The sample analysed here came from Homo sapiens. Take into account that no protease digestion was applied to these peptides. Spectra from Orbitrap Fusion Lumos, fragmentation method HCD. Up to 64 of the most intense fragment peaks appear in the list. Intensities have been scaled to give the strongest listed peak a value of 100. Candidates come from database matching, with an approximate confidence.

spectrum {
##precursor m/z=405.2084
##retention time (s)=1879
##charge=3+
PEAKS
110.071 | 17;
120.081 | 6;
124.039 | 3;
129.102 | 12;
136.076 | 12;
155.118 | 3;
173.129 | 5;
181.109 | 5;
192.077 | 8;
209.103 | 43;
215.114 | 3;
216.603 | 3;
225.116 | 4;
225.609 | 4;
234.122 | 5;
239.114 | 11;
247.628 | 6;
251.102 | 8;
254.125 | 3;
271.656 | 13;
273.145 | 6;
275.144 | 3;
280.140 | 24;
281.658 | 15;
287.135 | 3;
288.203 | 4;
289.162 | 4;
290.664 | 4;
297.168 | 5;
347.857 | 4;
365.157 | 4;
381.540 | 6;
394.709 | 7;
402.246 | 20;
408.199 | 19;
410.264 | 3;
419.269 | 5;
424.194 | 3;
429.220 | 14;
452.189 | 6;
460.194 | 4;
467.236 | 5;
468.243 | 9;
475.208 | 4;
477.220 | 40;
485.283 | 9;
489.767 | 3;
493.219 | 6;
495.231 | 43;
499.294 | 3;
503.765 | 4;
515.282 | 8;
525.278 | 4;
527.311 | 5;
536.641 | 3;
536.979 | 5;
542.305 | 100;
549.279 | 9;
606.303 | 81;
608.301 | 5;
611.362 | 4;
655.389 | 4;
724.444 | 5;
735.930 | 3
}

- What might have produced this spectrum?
  AHAQSIGM(+15.99)NRL
Match probability: 0.99
Other contenders: none found

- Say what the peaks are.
  110.071: imm. H | 181.109: a2 | 209.103: b2 | 239.114: b5-H2O 2+ | 275.144: y4 2+ | 280.140: b3 | 287.135: internal AQS | 288.203: y2 | 394.709: y7-H2O 2+ | 402.246: y3 | 408.199: b4 | 424.194: internal HAQS | 467.236: a5 | 475.208: internal GM(+15.99)NR | 477.220: b5-H2O | 485.283: y4-CH4SO | 495.231: b5 | 542.305: y5-CH4SO | 549.279: y4 | 606.303: y5 | 655.389: y6-CH4SO

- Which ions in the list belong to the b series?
  b2, b3, b4 and b5.

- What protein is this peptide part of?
  DNA replication licensing factor MCM3 (MCM3, P25205), residues 758 to 768.

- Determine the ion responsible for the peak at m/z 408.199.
  m/z 408.199 is identified as b4, representing the first 4 residues (AHAQ), charge 1+.